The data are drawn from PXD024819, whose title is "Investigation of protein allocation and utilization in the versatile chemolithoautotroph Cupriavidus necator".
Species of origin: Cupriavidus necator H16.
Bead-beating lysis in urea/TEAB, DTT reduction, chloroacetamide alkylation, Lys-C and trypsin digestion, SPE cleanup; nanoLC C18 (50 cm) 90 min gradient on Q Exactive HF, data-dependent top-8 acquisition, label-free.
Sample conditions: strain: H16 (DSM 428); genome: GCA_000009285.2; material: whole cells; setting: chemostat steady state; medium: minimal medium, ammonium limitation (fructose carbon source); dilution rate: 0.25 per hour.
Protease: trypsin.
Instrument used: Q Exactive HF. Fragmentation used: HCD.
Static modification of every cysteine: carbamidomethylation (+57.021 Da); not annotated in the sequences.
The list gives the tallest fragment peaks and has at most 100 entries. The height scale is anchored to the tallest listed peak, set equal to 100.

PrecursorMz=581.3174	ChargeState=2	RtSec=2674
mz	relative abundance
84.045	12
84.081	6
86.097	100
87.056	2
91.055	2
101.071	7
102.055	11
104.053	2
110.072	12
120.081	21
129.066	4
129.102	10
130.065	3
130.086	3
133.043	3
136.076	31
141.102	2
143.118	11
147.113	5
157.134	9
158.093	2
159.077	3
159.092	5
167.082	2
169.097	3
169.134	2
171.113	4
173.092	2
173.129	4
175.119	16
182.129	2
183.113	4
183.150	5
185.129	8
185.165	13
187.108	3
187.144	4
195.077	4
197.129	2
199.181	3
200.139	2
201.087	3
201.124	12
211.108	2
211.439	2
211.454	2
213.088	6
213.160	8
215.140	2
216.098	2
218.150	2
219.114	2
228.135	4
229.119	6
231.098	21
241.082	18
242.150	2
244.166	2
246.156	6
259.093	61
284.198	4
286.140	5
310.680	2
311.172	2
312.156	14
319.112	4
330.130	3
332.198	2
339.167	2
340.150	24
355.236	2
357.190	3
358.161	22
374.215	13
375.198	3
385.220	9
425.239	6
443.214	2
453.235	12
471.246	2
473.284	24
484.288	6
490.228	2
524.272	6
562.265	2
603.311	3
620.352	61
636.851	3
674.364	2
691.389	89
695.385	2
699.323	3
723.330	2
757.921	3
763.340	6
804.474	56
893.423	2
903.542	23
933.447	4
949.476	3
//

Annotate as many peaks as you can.
m/z 175.119: y1 +R
m/z 246.156: y2 +A
m/z 374.215: y3 +Q
m/z 473.284: y4 +V
m/z 620.352: y5 +F
m/z 310.680: y5^2
m/z 691.389: y6 +A
m/z 804.474: y7 +L
m/z 903.542: y8 +V
m/z 259.093: b2 +EE
m/z 358.161: b3 +V
m/z 471.246: b4 +L
m/z 158.093: y1-NH3
m/z 357.190: y3-NH3
m/z 674.364: y6-NH3
m/z 241.082: b2-H2O
m/z 340.150: b3-H2O
m/z 453.235: b4-H2O
m/z 524.272: b5-H2O
m/z 102.055: a1
m/z 231.098: a2
m/z 157.134: internal LA-CO
m/z 185.129: internal LA
m/z 185.165: internal VL-CO
m/z 200.139: internal VQ-CO
m/z 213.160: internal VL
m/z 219.114: internal AF
m/z 228.135: internal VQ
m/z 284.198: internal VLA
m/z 332.198: internal LAF
m/z 84.045: E-H2O immonium
m/z 86.097: L/I immonium
m/z 101.071: Q immonium
m/z 120.081: F immonium

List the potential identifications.
EEVLAFVQAR (prob. 99%)
Probable second peptide in the scan: DLGLCLDEAR [z=2] - b2 229.119, b3 286.140, y3 375.198, y4 490.228, y5 603.311, y6 763.340, y8 933.447